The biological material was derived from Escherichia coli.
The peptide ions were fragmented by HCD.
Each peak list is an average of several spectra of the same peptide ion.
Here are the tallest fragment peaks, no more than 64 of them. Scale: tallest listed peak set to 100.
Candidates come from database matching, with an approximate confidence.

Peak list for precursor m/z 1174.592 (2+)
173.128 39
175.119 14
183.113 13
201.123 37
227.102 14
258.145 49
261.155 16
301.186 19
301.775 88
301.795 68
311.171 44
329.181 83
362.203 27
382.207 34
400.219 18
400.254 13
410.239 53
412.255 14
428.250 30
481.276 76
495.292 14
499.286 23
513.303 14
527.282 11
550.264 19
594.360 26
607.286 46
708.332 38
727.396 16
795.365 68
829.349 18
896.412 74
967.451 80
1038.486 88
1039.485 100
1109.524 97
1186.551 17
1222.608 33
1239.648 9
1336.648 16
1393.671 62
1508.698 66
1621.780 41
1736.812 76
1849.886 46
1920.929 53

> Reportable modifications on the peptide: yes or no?
No, nothing to report.

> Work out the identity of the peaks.
173.128 [a2] | 183.113 [b2-H2O] | 201.123 [b2] | 258.145 [b3] | 261.155 [y2] | 301.186 [a4] | 311.171 [b4-H2O] | 329.181 [b4] | 362.203 [y3] | 400.254 [a5] | 410.239 [b5-H2O] | 428.250 [b5] | 481.276 [b6-H2O] | 499.286 [b6] | 550.264 [y5] | 594.360 [b7-H2O] | 607.286 [y6] | 708.332 [y7] | 727.396 [b8] | 795.365 [y8] | 896.412 [y9] | 967.451 [y10] | 1038.486 [y11] | 1039.485 [y11 13C] | 1109.524 [y12] | 1222.608 [y13] | 1239.648 [b13] | 1336.648 [y14] | 1393.671 [y15] | 1508.698 [y16] | 1621.780 [y17] | 1736.812 [y18] | 1849.886 [y19] | 1920.929 [y20]

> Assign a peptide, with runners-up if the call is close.
1. TVGAVALDLDGNLAAATSTGGMTNK (secure)

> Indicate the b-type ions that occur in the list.
b2, b3, b4, b5, b6, b8 and b13.

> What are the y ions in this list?
y2, y3, y5, y6, y7, y8, y9, y10, y11, y12, y13, y14, y15, y16, y17, y18, y19 and y20.